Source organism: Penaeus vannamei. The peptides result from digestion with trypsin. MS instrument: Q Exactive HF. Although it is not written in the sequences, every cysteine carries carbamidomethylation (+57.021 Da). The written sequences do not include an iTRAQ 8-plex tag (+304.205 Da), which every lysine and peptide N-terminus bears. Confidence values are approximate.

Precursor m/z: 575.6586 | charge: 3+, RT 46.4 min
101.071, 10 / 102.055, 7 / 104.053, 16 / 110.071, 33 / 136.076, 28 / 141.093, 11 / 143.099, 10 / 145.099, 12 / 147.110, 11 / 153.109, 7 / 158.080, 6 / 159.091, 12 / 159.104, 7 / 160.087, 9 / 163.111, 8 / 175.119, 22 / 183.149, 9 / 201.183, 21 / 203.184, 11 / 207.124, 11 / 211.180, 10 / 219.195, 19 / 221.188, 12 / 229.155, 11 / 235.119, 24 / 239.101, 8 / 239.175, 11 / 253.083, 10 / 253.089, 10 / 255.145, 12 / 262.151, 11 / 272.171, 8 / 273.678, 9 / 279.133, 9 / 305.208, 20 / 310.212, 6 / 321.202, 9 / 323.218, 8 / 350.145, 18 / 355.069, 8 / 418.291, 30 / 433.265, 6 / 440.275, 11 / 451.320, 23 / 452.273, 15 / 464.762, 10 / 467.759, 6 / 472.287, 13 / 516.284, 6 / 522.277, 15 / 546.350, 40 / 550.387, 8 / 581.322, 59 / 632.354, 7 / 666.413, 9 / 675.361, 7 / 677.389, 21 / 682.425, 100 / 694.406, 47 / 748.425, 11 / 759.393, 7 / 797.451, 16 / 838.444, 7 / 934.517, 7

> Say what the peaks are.
175.119	y1 +R
272.171	y2 +P
472.287	y4 +SL
682.425	y6 +PI
797.451	y7 +D
934.517	y8 +H
467.759	y8^2
516.284	y9^2 +P
581.322	b2 +FE
694.406	b3 +L
464.762	b5^2 +PH
522.277	b6^2 +D
255.145	y2-NH3
666.413	a3
350.145	internal-PHD
102.055	immonium E
110.071	immonium H

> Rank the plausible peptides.
- FELPHDPISLPR: 99%

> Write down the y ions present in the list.
y1, y2, y4, y6, y7, y8 and y9.